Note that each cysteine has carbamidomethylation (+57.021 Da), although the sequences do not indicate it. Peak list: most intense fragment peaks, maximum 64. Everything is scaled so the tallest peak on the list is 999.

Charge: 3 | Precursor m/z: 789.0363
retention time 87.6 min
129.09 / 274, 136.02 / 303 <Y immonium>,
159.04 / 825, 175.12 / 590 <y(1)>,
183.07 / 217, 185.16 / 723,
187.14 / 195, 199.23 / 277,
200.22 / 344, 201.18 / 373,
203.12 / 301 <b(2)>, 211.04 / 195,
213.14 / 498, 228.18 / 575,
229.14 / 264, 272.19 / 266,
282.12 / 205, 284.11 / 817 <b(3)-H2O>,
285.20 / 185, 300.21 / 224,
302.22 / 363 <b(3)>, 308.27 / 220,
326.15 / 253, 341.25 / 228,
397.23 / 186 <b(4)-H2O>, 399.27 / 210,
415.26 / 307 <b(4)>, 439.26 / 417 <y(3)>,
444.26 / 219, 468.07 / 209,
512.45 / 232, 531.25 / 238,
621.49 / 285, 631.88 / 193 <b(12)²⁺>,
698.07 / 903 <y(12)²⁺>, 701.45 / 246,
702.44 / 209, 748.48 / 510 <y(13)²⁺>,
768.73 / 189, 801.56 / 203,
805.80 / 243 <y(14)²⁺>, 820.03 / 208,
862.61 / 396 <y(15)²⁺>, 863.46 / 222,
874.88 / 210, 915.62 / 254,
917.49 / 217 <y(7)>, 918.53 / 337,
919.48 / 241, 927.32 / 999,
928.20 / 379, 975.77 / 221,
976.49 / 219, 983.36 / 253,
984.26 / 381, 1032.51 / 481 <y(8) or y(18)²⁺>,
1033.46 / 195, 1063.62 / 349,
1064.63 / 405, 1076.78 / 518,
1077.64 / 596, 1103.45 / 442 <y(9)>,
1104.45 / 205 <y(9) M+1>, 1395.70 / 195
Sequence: DSVINLLDTPGHADFSEDTYR (high, 99%)
Matched intensity: 32% | Cleavages seen: 11 of 20 | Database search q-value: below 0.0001 | Observed mass: 2364.087 Da

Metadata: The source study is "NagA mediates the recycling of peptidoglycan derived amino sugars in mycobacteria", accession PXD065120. The sample was prepared from Mycolicibacterium smegmatis. The sample: material: whole cells; medium: Middlebrook 7H9; time: mid-exponential phase (OD600 0.8); genotype: wild type. The digesting enzyme was trypsin. Mass spectrometer used: Orbitrap Fusion. Fragments were measured at unit resolution, so match them within 0.5 m/z.